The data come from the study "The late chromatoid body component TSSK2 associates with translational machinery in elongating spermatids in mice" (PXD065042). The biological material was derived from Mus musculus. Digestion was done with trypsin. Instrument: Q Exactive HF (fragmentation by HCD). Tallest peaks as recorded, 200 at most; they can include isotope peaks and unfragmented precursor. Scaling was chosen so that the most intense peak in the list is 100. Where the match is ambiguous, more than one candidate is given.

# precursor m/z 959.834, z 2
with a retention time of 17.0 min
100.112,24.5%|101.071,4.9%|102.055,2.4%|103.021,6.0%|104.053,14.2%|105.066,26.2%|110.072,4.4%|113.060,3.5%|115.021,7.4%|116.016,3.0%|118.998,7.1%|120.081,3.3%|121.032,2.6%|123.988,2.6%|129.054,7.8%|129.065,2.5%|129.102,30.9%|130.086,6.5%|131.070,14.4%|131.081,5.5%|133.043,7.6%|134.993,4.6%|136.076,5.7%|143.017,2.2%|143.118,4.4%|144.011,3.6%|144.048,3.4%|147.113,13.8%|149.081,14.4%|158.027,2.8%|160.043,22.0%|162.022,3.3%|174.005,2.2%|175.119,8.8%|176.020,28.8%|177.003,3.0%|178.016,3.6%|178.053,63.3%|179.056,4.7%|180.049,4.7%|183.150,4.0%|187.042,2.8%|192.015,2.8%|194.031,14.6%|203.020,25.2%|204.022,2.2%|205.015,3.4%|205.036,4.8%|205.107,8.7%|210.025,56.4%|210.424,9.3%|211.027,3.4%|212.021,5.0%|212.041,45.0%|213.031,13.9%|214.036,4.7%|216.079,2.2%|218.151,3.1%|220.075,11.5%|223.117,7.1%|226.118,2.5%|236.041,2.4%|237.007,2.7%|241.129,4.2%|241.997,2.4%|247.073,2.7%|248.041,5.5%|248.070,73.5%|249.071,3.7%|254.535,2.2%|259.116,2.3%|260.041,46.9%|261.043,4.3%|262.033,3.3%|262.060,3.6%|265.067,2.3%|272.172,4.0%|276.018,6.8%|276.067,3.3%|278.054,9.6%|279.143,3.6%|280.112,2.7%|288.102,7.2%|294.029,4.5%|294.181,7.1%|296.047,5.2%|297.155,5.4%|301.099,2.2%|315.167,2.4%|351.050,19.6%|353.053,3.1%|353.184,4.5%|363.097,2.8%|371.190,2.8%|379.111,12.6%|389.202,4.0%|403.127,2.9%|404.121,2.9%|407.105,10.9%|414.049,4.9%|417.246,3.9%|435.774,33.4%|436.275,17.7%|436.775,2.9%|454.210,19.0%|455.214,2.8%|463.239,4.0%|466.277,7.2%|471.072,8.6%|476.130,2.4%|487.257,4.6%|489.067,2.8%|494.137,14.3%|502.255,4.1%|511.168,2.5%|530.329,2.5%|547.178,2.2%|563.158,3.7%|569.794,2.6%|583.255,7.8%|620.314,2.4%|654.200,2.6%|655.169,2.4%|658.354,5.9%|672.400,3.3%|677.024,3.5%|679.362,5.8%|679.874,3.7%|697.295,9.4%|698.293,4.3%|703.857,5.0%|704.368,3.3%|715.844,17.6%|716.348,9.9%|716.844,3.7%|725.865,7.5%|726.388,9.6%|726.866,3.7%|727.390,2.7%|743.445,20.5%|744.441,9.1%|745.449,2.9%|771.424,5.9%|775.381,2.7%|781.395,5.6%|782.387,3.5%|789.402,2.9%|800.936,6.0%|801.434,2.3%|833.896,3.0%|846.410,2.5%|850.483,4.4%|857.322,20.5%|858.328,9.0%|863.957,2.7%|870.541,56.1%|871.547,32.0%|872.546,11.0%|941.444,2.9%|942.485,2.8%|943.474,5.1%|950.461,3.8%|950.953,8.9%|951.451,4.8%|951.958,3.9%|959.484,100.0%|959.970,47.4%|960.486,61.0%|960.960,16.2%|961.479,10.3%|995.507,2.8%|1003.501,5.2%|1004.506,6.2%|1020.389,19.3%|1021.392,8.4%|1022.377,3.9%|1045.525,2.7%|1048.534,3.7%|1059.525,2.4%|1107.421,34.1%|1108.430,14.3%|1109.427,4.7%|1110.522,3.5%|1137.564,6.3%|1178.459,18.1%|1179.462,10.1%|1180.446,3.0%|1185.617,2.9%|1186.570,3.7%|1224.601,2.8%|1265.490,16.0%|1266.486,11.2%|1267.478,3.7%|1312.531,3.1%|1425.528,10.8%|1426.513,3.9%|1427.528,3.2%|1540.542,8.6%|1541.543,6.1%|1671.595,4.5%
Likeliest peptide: SC[+57.0215]MDC[+57.0215]SASYC[+57.0215]NEC[+57.0215]FK
Estimated probability: 0.99
Next best: none
Mods: carbamidomethylation on C2, carbamidomethylation on C5, carbamidomethylation on C10 and carbamidomethylation on C13; Calculated mass: 1917.6460 Da; Taxon: Mus musculus; Precursor neutral mass: 1917.653 Da
Identified fragments: 102.055 imm(E), 104.053 imm(M), 120.081 imm(F), 129.102 y1-H2O, 130.086 y1-NH3, 133.043 imm(C(cam)), 136.076 imm(Y), 147.113 y1, 220.075 a2, 248.070 b2, 249.071 b2 isotope, 294.181 y2, 363.097 int. DC[+57.0215]S, 379.111 b3, 404.121 int. C[+57.0215]NE, 407.105 int. C[+57.0215]MD, 454.210 y3, 455.214 y3 isotope, 476.130 b4-H2O, 494.137 b4, 583.255 y4, 697.295 y5, 698.293 y5 isotope, 857.322 y6, 858.328 y6 isotope, 1020.389 y7, 1021.392 y7 isotope, 1107.421 y8, 1108.430 y8 isotope, 1109.427 y8 2nd isotope, 1178.459 y9, 1179.462 y9 isotope, 1265.490 y10, 1266.486 y10 isotope, 1425.528 y11, 1540.542 y12, 1541.543 y12 isotope, 1671.595 y13